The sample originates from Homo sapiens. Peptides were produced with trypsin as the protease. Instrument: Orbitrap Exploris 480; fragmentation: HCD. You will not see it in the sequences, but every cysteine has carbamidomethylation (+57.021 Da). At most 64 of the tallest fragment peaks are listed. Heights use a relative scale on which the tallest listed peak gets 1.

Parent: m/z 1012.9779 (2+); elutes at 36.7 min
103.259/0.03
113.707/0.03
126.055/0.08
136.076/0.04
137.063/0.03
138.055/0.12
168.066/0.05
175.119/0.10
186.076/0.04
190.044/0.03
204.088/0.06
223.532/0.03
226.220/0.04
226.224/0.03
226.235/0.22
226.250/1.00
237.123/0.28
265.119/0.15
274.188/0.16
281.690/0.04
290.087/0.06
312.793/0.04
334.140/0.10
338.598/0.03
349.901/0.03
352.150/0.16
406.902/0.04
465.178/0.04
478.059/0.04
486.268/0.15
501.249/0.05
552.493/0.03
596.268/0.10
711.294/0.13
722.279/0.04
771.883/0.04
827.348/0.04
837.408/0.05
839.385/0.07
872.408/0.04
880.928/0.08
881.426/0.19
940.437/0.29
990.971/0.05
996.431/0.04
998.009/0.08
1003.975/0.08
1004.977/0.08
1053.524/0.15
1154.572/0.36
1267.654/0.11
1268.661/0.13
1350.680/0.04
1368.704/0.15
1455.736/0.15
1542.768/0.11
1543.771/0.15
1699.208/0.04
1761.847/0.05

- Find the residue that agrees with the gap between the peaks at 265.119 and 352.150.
  The two peaks differ by 87.031; this matches serine (S), residue mass 87.032.

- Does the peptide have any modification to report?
  No, none.

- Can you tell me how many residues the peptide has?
  Its length is 17 residues.

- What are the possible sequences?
  #1 TYSMSSTLTLTKDEYER: very high

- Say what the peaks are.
  175.119 is y1; 596.268 is y4; 711.294 is y5; 839.385 is y6; 940.437 is y7; 1053.524 is y8; 1154.572 is y9; 1267.654 is y10; 1368.704 is y11; 1455.736 is y12; 1542.768 is y13; 771.883 is y13(2+); 837.408 is y14(2+); 880.928 is y15(2+); 265.119 is b2; 352.150 is b3; 1350.680 is y11-H2O; 872.408 is y15-NH3(2+); 334.140 is b3-H2O; 465.178 is b4-H2O; 237.123 is a2; 1003.975 is p-H2O(2+); 136.076 is imm. Y; 1268.661 is y10+i; 1543.771 is y13+i

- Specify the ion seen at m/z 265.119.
  The annotation at m/z 265.119 is b2, which stands for the first 2 residues (TY), charge 1+.

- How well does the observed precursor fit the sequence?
  From the calculated m/z, 1012.9777, an error of +0.2 ppm follows.

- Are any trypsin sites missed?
  1, C-terminal to K12.